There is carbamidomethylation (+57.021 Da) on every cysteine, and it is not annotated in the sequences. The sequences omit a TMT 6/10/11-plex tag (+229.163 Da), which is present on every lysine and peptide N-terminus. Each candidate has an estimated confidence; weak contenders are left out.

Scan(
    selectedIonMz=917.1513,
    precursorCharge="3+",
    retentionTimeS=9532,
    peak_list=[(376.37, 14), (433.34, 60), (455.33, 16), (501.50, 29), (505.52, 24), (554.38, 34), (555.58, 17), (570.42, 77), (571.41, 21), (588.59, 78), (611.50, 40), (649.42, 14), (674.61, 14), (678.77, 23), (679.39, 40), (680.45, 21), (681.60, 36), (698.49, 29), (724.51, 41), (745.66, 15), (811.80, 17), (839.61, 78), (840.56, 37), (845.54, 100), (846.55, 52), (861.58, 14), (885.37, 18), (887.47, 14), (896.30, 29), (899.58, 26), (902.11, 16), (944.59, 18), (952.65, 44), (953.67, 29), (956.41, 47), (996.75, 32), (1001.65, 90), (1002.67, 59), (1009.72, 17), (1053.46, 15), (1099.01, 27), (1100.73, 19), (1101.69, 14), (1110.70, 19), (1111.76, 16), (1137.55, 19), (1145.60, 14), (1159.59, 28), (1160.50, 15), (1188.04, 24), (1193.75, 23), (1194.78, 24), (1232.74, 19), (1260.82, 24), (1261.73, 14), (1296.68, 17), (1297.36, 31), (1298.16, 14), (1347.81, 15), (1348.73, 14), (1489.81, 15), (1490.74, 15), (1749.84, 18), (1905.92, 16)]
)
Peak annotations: 376.37 y1 | 433.34 y2 | 455.33 b3 | 501.50 y7^2 | 505.52 b9^2 | 554.38 b4 | 570.42 y3 | 571.41 y3 isotope | 611.50 b5 or b11-H2O^2 | 674.61 y10^2 | 698.49 y4 | 724.51 b6 | 745.66 b13^2 | 839.61 b7 | 840.56 b7 isotope | 845.54 y5 | 846.55 y5 isotope | 899.58 y14^2 | 944.59 y6 | 952.65 b8 | 953.67 b8 isotope | 956.41 y15^2 | 1001.65 y7 | 1002.67 y7 isotope | 1009.72 b9 | 1099.01 y18^2 | 1100.73 y8 | 1101.69 y8 isotope | 1110.70 b10 | 1111.76 b10 isotope | 1188.04 b21^2 | 1260.82 y9 | 1261.73 y9 isotope | 1347.81 y10 | 1348.73 y10 isotope | 1489.81 b13 | 1490.74 b13 isotope
Putative IDs:
1) GPAVGIDLGTT[+27.9949]YSCVGVFQHGK (prob. 60%)
2) GPAVGIDLGTTYS[+27.9949]CVGVFQHGK (prob. 15%)
3) GPAVGIDLGT[+27.9949]TYSCVGVFQHGK (prob. 15%)
The doubt is over which residue is modified.
Protein match: Heat shock cognate 71 kDa protein (HSPA8, P11142)
Location: 4-25

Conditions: Species sampled: Homo sapiens. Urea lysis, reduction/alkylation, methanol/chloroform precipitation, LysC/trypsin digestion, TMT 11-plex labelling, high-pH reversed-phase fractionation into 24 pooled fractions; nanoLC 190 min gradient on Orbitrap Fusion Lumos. Sample conditions: run type: fraction series; strain: Jurkat; material: cells; health: T-cell acute lymphoblastic leukemia cell line; time: 4 hours; tmt channels: vehicle (DMSO) x3, ALV1 1 µM, ALV2 1 µM; fraction: 8. Protease for the digest: trypsin. Instrument: Orbitrap Fusion Lumos; fragmentation: CID. Low-resolution MS/MS; allow 0.5 m/z on fragment masses.